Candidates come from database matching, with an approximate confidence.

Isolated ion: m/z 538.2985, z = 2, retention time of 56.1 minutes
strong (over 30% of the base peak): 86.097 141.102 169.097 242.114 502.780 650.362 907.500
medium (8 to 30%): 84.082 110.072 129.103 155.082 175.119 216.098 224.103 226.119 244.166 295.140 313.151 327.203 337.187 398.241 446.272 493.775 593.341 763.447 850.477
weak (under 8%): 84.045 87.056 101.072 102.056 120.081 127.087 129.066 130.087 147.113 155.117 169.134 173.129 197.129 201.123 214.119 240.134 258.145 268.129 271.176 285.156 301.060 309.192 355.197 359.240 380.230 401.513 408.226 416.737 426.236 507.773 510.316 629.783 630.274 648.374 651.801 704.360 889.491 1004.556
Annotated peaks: 175.119 [y1]; 359.240 [y3]; 446.272 [y4]; 593.341 [y5]; 650.362 [y6]; 763.447 [y7]; 850.477 [y8]; 907.500 [y9]; 1004.556 [y10]; 502.780 [y10++]; 169.097 [b2]; 226.119 [b3]; 313.151 [b4]; 426.236 [b5]; 271.176 [y2-NH3]; 416.737 [y8-H2O++]; 889.491 [y9-H2O]; 493.775 [y10-H2O++]; 295.140 [b4-H2O]; 408.226 [b5-H2O]; 141.102 [a2]; 285.156 [a4]; 398.241 [a5]; 127.087 [int(PG-CO)]; 155.082 [int(PG)]; 173.129 [int(SI-CO)]; 201.123 [int(SI)]; 224.103 [int(PGS-H2O)]; 240.134 [int(GSI-H2O)]; 242.114 [int(PGS)]; 258.145 [int(GSI)]; 355.197 [int(PGSI)]; 86.097 [Imm-L/I]; 120.081 [Imm-F]
Proposed peptides:
1) APGSIGFSAIR - 0.99
Chemical formula: C48H78N14O14
Matched intensity: 78%
Bond coverage: 9 of 10
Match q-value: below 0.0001
Measured neutral mass: 1074.582 Da
Residues whose order the peaks leave open: A9-I10

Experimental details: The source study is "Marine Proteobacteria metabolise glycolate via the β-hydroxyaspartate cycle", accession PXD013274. The sample was prepared from Paracoccus denitrificans PD1222. The sample: strain: PD1222; material: cells; time: mid-exponential phase; extract: SDS lysate, tryptic peptides (SP3). The peptides come from proteins digested with trypsin. These spectra were measured on Q Exactive.